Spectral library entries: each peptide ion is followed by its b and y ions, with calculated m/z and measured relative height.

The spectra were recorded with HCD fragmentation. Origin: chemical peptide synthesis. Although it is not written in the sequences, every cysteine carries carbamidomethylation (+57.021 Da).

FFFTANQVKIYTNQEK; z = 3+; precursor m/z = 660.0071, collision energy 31
147.113  0.06 (y1), 276.155  0.05 (y2), 295.144  0.33 (b2), 404.214  0.03 (y3), 442.213  0.02 (b3), 512.277  0.01 (y8^2+), 518.257  0.07 (y4), 543.260  0.01 (b4), 561.811  0.01 (y9^2+), 619.305  0.12 (y5)
625.841  0.02 (y10^2+), 682.862  0.12 (y11^2+), 718.381  0.25 (y12^2+), 768.904  0.46 (y13^2+), 782.368  0.21 (y6), 842.439  1.00 (y14^2+), 895.452  0.20 (y7), 915.973  0.14 (y15^2+), 916.454  0.13 (b15^2+), 1023.547  0.21 (y8)
1122.615  0.10 (y9), 1250.674  0.02 (y10), 1364.717  0.02 (y11), 1435.754  0.01 (y12), 1536.802  0.01 (y13)

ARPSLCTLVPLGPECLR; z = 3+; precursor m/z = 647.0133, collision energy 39
175.119  0.38 (y1), 288.203  0.06 (y2), 337.668  0.05 (y5^2+), 366.179  0.05 (y6^2+), 393.700  0.06 (b7^2+), 412.230  0.04 (b4), 448.234  0.12 (y3), 450.242  0.08 (b8^2+), 471.247  0.10 (y8^2+), 525.314  0.09 (b5)
674.329  0.17 (y5), 685.345  0.12 (b6), 731.350  0.59 (y6), 786.393  0.37 (b7), 844.435  0.21 (y7), 899.477  0.37 (b8), 941.487  1.00 (y8), 998.545  0.17 (b9), 1040.556  0.04 (y9)

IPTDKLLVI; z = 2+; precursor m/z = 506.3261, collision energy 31
132.102  0.27 (y1), 211.144  0.10 (b2), 231.170  0.21 (y2), 312.192  0.02 (b3), 334.703  0.07 (b6^2+), 391.245  0.05 (b7^2+), 427.219  0.02 (b4), 440.779  0.07 (b8^2+), 449.784  1.00 (y8^2+), 555.314  0.22 (b5)
585.433  0.02 (y5), 668.398  0.50 (b6), 700.460  0.07 (y6), 781.482  0.18 (b7), 801.508  0.20 (y7), 880.550  0.11 (b8), 898.561  0.19 (y8)

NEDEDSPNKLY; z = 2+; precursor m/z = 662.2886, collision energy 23
182.081  0.99 (y1), 244.093  0.83 (b2), 295.165  0.57 (y2), 359.120  0.20 (b3), 423.260  0.12 (y3), 488.162  0.20 (b4), 515.210  0.63 (b9^2+), 537.303  0.06 (y4), 540.746  0.03 (y9^2+), 571.752  0.90 (b10^2+)
603.189  0.25 (b5), 605.267  0.04 (y10^2+), 634.356  0.56 (y5), 690.221  0.37 (b6), 721.388  0.38 (y6), 787.274  0.04 (b7), 836.415  0.39 (y7), 901.317  0.22 (b8), 965.457  0.27 (y8), 1029.412  0.92 (b9)
1080.484  1.00 (y9), 1142.496  0.89 (b10), 1209.527  0.04 (y10)

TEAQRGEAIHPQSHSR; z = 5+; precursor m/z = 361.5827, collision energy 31
175.119  0.28 (y1), 200.109  0.07 (y3^2+), 231.098  0.09 (b2), 243.625  0.04 (y4^2+), 262.151  0.37 (y2), 283.476  0.08 (y7^3+), 307.654  0.04 (y5^2+), 321.170  0.04 (y8^3+), 356.180  0.95 (y6^2+), 399.210  0.18 (y3)
424.710  0.20 (y7^2+), 458.904  0.05 (y12^3+), 481.252  0.04 (y8^2+), 486.242  0.81 (y4), 501.591  0.16 (y13^3+), 516.770  0.06 (y9^2+), 609.802  0.04 (y11^2+), 614.300  0.56 (y5), 711.353  1.00 (y6), 772.358  0.05 (b7)
848.412  0.05 (y7)

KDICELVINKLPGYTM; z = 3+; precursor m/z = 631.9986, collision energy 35
150.058  1.00 (y1), 244.129  0.15 (b2), 251.106  0.60 (y2), 357.213  0.16 (b3), 517.244  0.08 (b4), 568.244  0.60 (y5), 646.286  0.51 (b5), 681.328  0.07 (y6), 759.371  0.59 (b6), 809.423  0.08 (y7)
858.439  0.60 (b7), 923.466  0.15 (y8), 971.523  0.21 (b8)

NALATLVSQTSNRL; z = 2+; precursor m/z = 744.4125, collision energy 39
132.102  0.04 (y1), 186.087  0.87 (b2), 288.203  0.06 (y2), 299.171  1.00 (b3), 370.208  0.12 (b4), 402.246  0.07 (y3), 471.256  0.08 (b5), 489.278  0.14 (y4), 584.340  0.02 (b6), 590.326  0.22 (y5)
718.384  0.15 (y6), 805.416  0.80 (y7), 904.485  0.74 (y8), 999.547  0.02 (b10), 1017.569  0.32 (y9), 1118.616  0.44 (y10), 1189.654  0.54 (y11), 1302.738  0.10 (y12)

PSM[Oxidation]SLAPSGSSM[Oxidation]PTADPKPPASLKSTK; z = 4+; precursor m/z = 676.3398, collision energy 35
147.113  0.23 (y1), 185.092  0.21 (b2), 248.160  0.06 (y2), 332.127  0.11 (b3), 335.193  0.18 (y3), 416.250  0.11 (y8^2+), 419.159  0.15 (b4), 463.287  0.05 (y4), 464.777  1.00 (y9^2+), 513.291  0.04 (y15^3+)
532.244  0.21 (b5), 577.351  0.23 (y11^2+), 603.281  0.67 (b6), 700.693  0.07 (y21^3+), 720.906  0.12 (y14^2+), 769.433  0.90 (y15^2+), 787.365  0.05 (b8), 831.493  0.20 (y8), 842.951  0.09 (y16^2+), 844.387  0.09 (b9)
928.546  0.93 (y9), 958.493  0.06 (y19^2+), 1018.451  0.06 (b11), 1050.536  0.06 (y21^2+), 1153.694  0.37 (y11)

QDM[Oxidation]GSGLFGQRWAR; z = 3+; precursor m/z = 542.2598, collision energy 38
175.119  0.36 (y1), 244.093  0.05 (b2), 246.156  0.06 (y2), 294.672  0.02 (y4^2+), 358.701  0.02 (y5^2+), 387.212  0.17 (y6^2+), 391.128  0.01 (b3), 432.235  0.12 (y3), 460.746  0.29 (y7^2+), 517.288  0.11 (y8^2+)
545.799  0.81 (y9^2+), 589.315  0.40 (y10^2+), 617.826  1.00 (y11^2+), 691.343  0.05 (y12^2+), 725.830  0.01 (b13^2+), 748.857  0.02 (y13^2+), 773.417  0.02 (y6), 920.485  0.02 (y7)

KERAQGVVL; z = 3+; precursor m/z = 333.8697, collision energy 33
132.102  1.00 (y1), 207.627  0.01 (b3^2+), 231.170  0.05 (y2), 243.145  0.02 (b4^2+), 307.174  0.07 (b5^2+), 335.685  0.43 (b6^2+), 385.219  0.49 (b7^2+), 414.246  0.05 (b3), 434.754  0.02 (b8^2+), 436.253  0.11 (y8^2+)
485.283  0.03 (b4), 586.356  0.01 (y6), 613.342  0.20 (b5), 670.363  0.57 (b6), 769.432  0.47 (b7)

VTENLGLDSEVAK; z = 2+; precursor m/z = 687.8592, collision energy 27
147.113  0.06 (y1), 201.123  0.25 (b2), 218.150  0.12 (y2), 317.218  0.06 (y3), 330.166  0.05 (b3), 444.209  0.15 (b4), 446.261  0.03 (y4), 466.258  0.02 (y9^2+), 523.280  0.02 (y10^2+), 533.293  0.12 (y5)
557.293  0.18 (b5), 587.801  0.05 (y11^2+), 614.314  0.02 (b6), 638.325  0.07 (y12^2+), 648.320  0.25 (y6), 727.398  0.01 (b7), 761.404  0.14 (y7), 818.425  1.00 (y8), 842.425  0.01 (b8), 929.457  0.01 (b9)
931.509  0.17 (y9), 1045.552  0.20 (y10), 1058.500  0.01 (b10), 1157.568  0.05 (b11), 1174.595  0.17 (y11), 1228.606  0.01 (b12), 1275.643  0.04 (y12)